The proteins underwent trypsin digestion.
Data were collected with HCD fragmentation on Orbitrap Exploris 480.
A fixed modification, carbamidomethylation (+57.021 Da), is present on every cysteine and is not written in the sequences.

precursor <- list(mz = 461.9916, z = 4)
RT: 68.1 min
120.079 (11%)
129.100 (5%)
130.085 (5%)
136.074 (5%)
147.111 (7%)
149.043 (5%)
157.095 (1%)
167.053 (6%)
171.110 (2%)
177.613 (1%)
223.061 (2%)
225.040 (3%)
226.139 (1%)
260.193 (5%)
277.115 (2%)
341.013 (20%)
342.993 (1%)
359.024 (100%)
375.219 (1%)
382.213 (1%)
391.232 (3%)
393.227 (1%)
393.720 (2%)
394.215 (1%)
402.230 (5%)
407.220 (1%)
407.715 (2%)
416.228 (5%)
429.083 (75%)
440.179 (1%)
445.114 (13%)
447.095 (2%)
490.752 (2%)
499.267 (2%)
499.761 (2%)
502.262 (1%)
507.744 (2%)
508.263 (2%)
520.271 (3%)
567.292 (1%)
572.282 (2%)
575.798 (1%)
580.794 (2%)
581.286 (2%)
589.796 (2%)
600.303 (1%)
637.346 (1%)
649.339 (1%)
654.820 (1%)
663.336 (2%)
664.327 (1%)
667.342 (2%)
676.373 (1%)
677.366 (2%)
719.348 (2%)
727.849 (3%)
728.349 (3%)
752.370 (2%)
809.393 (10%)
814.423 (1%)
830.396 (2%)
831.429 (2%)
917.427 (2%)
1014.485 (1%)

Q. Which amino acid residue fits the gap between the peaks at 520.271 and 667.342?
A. A residue mass of 147.068, that of phenylalanine (F), matches the observed gap of 147.071.

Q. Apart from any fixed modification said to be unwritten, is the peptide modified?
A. None.

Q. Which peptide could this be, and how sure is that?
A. KRNPPTHPSYFEMIK (99%)

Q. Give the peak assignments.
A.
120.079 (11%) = immonium F
129.100 (5%) = y1-H2O
130.085 (5%) = y1-NH3
136.074 (5%) = immonium Y
147.111 (7%) = y1
149.043 (5%) = unassigned
157.095 (1%) = unassigned
167.053 (6%) = unassigned
171.110 (2%) = unassigned
177.613 (1%) = unassigned
223.061 (2%) = unassigned
225.040 (3%) = unassigned
226.139 (1%) = unassigned
260.193 (5%) = y2
277.115 (2%) = unassigned
341.013 (20%) = unassigned
342.993 (1%) = unassigned
359.024 (100%) = unassigned
375.219 (1%) = unassigned
382.213 (1%) = b3-NH3
391.232 (3%) = y3
393.227 (1%) = unassigned
393.720 (2%) = unassigned
394.215 (1%) = unassigned
402.230 (5%) = unassigned
407.220 (1%) = b7-H2O 2+
407.715 (2%) = b7-NH3 2+
416.228 (5%) = b7 2+
429.083 (75%) = unassigned
440.179 (1%) = internal-YFE
445.114 (13%) = unassigned
447.095 (2%) = unassigned
490.752 (2%) = unassigned
499.267 (2%) = b9-H2O 2+
499.761 (2%) = b9-NH3 2+
502.262 (1%) = y4-H2O
507.744 (2%) = y8 2+
508.263 (2%) = b9 2+
520.271 (3%) = y4
567.292 (1%) = unassigned
572.282 (2%) = unassigned
575.798 (1%) = unassigned
580.794 (2%) = b10-H2O 2+
581.286 (2%) = b10-NH3 2+
589.796 (2%) = b10 2+
600.303 (1%) = unassigned
637.346 (1%) = unassigned
649.339 (1%) = y5-H2O
654.820 (1%) = b11-NH3 2+
663.336 (2%) = b11 2+
664.327 (1%) = unassigned
667.342 (2%) = y5
676.373 (1%) = b6-H2O
677.366 (2%) = b6-NH3
719.348 (2%) = b12-NH3 2+
727.849 (3%) = b12 2+
728.349 (3%) = b12 2+ iso1
752.370 (2%) = unassigned
809.393 (10%) = unassigned
814.423 (1%) = b7-NH3
830.396 (2%) = y6
831.429 (2%) = unassigned
917.427 (2%) = y7
1014.485 (1%) = y8